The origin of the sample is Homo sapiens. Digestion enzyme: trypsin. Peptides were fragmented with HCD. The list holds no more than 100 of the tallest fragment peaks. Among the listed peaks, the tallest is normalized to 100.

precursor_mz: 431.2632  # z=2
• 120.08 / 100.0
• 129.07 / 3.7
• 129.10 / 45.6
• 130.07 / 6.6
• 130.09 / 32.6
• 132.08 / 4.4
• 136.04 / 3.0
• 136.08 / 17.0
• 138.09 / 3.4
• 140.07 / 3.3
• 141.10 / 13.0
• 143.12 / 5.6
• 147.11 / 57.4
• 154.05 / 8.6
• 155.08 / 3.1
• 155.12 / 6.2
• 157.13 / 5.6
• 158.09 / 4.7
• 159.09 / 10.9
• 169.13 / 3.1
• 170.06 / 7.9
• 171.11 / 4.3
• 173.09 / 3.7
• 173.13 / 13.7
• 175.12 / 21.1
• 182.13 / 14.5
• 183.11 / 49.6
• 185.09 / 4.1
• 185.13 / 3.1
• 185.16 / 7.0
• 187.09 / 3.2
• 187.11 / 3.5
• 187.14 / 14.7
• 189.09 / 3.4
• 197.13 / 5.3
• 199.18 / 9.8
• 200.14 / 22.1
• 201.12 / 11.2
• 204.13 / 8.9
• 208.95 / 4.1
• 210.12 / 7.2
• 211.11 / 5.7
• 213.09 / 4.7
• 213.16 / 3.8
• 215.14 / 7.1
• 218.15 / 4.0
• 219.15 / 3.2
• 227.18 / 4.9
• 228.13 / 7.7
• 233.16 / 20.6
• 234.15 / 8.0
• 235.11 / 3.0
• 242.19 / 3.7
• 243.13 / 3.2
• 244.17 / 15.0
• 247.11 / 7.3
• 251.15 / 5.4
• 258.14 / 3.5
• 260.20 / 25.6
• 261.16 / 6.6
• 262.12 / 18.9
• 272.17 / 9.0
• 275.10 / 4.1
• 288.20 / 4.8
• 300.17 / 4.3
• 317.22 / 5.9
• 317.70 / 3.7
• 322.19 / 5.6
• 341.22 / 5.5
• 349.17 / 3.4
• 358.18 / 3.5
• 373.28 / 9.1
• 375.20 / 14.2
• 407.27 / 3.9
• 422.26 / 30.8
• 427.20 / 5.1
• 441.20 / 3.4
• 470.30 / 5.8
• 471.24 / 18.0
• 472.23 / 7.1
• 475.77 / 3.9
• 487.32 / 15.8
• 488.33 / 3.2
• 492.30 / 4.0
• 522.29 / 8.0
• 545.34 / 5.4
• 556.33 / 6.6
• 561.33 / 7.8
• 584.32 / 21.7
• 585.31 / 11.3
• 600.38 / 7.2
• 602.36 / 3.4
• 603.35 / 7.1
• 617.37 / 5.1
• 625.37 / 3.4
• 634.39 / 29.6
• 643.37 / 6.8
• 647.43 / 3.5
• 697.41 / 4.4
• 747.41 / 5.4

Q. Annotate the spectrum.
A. 147.11 y1 +K, 260.20 y2 +L, 373.28 y3 +L, 487.32 y4 +N, 244.17 y4++, 634.39 y5 +F, 317.70 y5++, 228.13 b2 +QV, 375.20 b3 +F, 129.10 y1-H2O, 130.09 y1-NH3, 242.19 y2-H2O, 470.30 y4-NH3, 617.37 y5-NH3, 210.12 b2-H2O, 211.11 b2-NH3, 358.18 b3-NH3, 471.24 b4-H2O, 584.32 b5-H2O, 697.41 b6-H2O, 200.14 a2, 422.26 p-H2O++, 199.18 internal LL-CO, 227.18 internal LL, 262.12 internal FN, 341.22 internal NLL, 120.08 immonium F

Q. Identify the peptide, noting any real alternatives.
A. QVFNLLK - 0.99